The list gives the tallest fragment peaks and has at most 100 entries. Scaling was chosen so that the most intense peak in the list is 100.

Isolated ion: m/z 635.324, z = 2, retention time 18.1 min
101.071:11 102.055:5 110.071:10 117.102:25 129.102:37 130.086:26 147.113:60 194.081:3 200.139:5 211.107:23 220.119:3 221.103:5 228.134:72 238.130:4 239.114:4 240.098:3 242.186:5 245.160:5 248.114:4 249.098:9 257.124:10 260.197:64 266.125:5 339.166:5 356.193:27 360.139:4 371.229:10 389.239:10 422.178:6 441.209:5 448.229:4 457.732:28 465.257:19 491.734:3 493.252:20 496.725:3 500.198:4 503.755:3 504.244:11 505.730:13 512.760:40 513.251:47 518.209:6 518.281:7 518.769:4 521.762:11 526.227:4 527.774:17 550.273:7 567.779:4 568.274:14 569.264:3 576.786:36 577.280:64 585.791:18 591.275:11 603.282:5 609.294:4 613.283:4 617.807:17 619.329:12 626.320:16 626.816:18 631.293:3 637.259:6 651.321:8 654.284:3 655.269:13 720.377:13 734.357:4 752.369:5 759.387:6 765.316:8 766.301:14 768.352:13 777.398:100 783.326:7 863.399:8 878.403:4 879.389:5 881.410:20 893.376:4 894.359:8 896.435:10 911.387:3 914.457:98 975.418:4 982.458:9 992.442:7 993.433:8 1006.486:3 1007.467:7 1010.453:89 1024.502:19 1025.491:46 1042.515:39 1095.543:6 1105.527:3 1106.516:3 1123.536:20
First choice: VQQHGTTEEIK, probability 99%
Mods: none | Chemical formula: C53H88N16O20 | Monoisotopic mass: 1268.6361 Da | Explained intensity: 81% | Bond coverage: 10 of 10 | Neutral mass: 1268.633 Da | Residues the ladder does not order: none
Peaks accounted for: y1 = 147.113, y2 = 260.197, y3 = 389.239, y4 = 518.281, y5 = 619.329, y6 = 720.377, y7 = 777.398, y8 = 914.457, y8++ = 457.732, y9 = 1042.515, y9++ = 521.762, y10++ = 585.791, b2 = 228.134, b3 = 356.193, b4 = 493.252, b5 = 550.273, b6 = 651.321, b7 = 752.369, b8 = 881.410, b8++ = 441.209, b9 = 1010.453, b9++ = 505.730, b10 = 1123.536, y1-H2O = 129.102, y1-NH3 = 130.086, y2-H2O = 242.186, y3-H2O = 371.229, y7-H2O = 759.387, y9-H2O = 1024.502, y9-NH3 = 1025.491, y9-H2O++ = 512.760, y9-NH3++ = 513.251, y10-H2O++ = 576.786, y10-NH3++ = 577.280, b2-NH3 = 211.107, b3-NH3 = 339.166, b7-H2O = 734.357, b8-H2O = 863.399, b9-H2O = 992.442, b9-NH3 = 993.433, b9-H2O++ = 496.725, b10-H2O = 1105.527, b10-NH3 = 1106.516, a2 = 200.139, a4 = 465.257, a9 = 982.458, a10 = 1095.543, p-H2O++ = 626.320, p-NH3++ = 626.816, internal QH-CO = 238.130, internal QQ = 257.124, internal QH = 266.125, internal TEE = 360.139, imm Q = 101.071, imm E = 102.055, imm H = 110.071

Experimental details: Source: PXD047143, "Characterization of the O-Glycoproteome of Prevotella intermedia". Derived from Prevotella intermedia ATCC 25611 = DSM 20706. Conditions of this sample: strain: ATCC 25611. Enzymatic digestion was performed using trypsin. MS used: Orbitrap Fusion Lumos.